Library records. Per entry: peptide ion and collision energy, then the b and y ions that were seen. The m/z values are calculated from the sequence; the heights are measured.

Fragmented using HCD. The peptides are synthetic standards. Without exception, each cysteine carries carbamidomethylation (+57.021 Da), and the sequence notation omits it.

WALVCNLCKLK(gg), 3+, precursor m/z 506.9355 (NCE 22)
```text
1049.523  4 "y7"
889.492  5 "y6"
775.449  13 "y5"
744.350  36 "b6"
666.860  29 "y10^2"
662.365  100 "y4"
631.341  70 "y9^2"
630.307  9 "b5"
629.825  3 "b10^2"
574.799  30 "y8^2"
573.283  5 "b9^2"
525.265  24 "y7^2"
502.335  13 "y3"
470.276  13 "b4"
445.250  3 "y6^2"
388.228  13 "y5^2"
374.240  14 "y2"
371.208  11 "b3"
331.686  6 "y4^2"
261.156  27 "y1"
258.124  41 "b2"
```

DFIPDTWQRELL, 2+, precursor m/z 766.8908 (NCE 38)
```text
1270.679  2 "y10"
1157.595  100 "y9"
1060.542  27 "y8"
945.515  69 "y7"
844.468  23 "y6"
701.344  6 "b11^2"
658.388  18 "y5"
579.301  5 "y9^2"
530.330  16 "y4"
376.187  2 "b3"
263.103  82 "b2"
245.186  4 "y2"
132.102  6 "y1"
```

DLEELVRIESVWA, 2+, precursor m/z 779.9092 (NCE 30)
```text
1330.700  6 "y11"
1283.684  100 "b11"
1201.658  7 "y10"
1184.616  23 "b10"
1097.584  18 "b9"
1072.615  8 "y9"
968.541  7 "b8"
959.531  9 "y8"
860.462  9 "y7"
855.457  13 "b7"
735.385  13 "b12^2"
600.288  6 "b5"
487.203  7 "b4"
358.161  5 "b3"
276.134  70 "y2"
229.118  17 "b2"
```

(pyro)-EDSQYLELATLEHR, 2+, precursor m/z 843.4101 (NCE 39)
```text
1244.663  15 "y10"
1081.600  39 "y9"
968.516  62 "y8"
847.347  1 "b7"
839.473  55 "y7"
726.389  56 "y6"
718.304  4 "b6"
655.352  35 "y5"
605.220  60 "b5"
554.305  16 "y4"
442.157  100 "b4"
441.220  15 "y3"
314.098  42 "b3"
312.178  83 "y2"
227.066  18 "b2"
175.119  64 "y1"
```

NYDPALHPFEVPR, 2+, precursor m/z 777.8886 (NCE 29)
```text
1283.605  3 "b11"
1277.664  8 "y11"
1184.537  3 "b10"
1162.637  32 "y10"
1065.584  5 "y9"
994.547  9 "y8"
881.463  43 "y7"
811.373  18 "b7"
744.404  81 "y6"
720.867  4 "y12^2"
674.314  13 "b6"
647.351  3 "y5"
639.336  14 "y11^2"
581.822  100 "y10^2"
561.230  8 "b5"
533.296  3 "y9^2"
500.283  3 "y4"
497.777  3 "y8^2"
490.193  2 "b4"
441.235  8 "y7^2"
393.140  13 "b3"
371.240  8 "y3"
278.114  21 "b2"
272.172  8 "y2"
175.119  3 "y1"
```